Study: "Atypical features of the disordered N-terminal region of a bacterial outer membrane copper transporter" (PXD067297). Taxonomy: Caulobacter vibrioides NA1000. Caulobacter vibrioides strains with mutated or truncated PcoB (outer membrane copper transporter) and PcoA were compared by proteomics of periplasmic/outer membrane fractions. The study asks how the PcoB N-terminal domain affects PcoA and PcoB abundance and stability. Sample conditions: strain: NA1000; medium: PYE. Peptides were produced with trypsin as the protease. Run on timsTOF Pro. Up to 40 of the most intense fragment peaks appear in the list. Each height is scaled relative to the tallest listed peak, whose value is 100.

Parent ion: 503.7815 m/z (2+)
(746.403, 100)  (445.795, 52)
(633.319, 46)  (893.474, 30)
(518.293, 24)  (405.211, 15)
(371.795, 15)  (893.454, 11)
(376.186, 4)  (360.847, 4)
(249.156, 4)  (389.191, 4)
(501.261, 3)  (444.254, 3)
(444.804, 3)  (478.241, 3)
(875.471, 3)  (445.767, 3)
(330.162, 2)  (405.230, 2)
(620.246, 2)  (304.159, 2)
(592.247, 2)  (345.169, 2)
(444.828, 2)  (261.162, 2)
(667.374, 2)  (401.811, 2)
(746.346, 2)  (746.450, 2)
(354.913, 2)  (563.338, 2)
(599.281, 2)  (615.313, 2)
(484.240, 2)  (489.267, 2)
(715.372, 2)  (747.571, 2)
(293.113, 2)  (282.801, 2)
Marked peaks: {"304.159": "y2", "405.211": "y3", "518.293": "y4", "633.319": "y5", "746.403": "y6", "893.474": "y7", "261.162": "b2", "489.267": "b4", "501.261": "y4-17", "615.313": "y5-18", "875.471": "y7-18", "376.186": "FLD internal"}
Shortlist:
  LFLDLTER: confident
Elemental formula: C46H75N11O14; Error: -1.0 ppm; Cleavages seen: 6 of 7; Protein match: Uncharacterized protein (CCNA_01480, A0A0H3C815); Residues: 34-41; Neutral mass: 1005.548 Da